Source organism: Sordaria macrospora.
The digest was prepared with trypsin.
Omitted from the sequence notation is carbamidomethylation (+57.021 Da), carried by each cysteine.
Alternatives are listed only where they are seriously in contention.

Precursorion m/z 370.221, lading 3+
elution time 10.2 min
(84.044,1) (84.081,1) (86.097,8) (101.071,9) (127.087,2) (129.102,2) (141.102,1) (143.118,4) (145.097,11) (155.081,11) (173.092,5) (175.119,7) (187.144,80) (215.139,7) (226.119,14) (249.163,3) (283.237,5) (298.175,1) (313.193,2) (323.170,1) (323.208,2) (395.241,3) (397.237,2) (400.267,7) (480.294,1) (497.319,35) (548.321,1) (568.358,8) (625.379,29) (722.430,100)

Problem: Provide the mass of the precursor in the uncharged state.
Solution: The calculation (m/z − 1.00728) × 3 returns 1107.641 Da.

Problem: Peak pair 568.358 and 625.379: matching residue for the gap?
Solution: A residue mass of 57.021, that of glycine (G), matches the observed gap of 57.021.

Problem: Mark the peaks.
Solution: 175.119 = y1, 400.267 = y3, 497.319 = y4, 249.163 = y4 2+, 568.358 = y5, 625.379 = y6, 313.193 = y6 2+, 722.430 = y7, 397.237 = y8 2+, 215.139 = b2, 480.294 = y4-NH3, 298.175 = b3-H2O, 187.144 = a2, 127.087 = internal PG-CO, 145.097 = internal TA-CO, 155.081 = internal PG, 173.092 = internal TA, 226.119 = internal APG, 323.170 = internal PGAP, 323.208 = internal PPK, 548.321 = internal PGAPPK, 84.081 = immonium K-NH3, 86.097 = immonium L/I

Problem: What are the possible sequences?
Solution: TITAPGAPPKR, probability 0.99

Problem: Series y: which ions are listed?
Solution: y1, y3, y4, y5, y6, y7 and y8.

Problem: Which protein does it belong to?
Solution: Bifunctional cytochrome P450/NADPH--P450 reductase (SMACR_07143, A0A8S8ZDS1), residues 697 to 707.

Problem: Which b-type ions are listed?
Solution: b2.

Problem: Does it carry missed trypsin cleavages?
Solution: 1; cleavage was missed after K10.